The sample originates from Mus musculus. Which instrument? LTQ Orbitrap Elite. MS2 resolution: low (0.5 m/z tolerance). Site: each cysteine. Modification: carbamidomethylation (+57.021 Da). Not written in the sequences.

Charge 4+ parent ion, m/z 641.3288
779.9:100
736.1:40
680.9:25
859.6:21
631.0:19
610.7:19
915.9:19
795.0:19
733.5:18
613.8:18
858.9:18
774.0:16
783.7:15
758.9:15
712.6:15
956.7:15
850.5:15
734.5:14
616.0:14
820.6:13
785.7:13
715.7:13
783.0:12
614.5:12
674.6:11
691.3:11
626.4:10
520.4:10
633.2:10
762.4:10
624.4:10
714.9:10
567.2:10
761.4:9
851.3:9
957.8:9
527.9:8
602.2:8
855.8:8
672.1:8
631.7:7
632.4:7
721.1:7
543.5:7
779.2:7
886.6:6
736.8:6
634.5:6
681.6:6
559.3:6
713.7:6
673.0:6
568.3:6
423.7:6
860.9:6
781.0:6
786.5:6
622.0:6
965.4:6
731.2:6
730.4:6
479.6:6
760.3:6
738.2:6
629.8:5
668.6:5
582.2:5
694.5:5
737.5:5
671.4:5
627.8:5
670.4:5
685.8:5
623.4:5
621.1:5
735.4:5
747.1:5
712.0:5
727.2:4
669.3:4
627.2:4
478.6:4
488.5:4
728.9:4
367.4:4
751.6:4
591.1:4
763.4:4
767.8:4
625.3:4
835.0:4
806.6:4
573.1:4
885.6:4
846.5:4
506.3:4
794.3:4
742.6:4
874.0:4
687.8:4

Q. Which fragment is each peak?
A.
859.6  y6
956.7  y7
680.9  y10(2+)
858.9  y13(2+)
915.9  y14(2+)
634.5  b6
733.5  b7
602.2  b11(2+)
779.9  y19-H2O(3+) or y19-NH3(3+)
785.7  y12-H2O(2+) or y19(3+)
957.8  y7 13C

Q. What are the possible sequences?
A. AHLLAQVIENLECDPKHYQQR
Confidence in the match: 0.99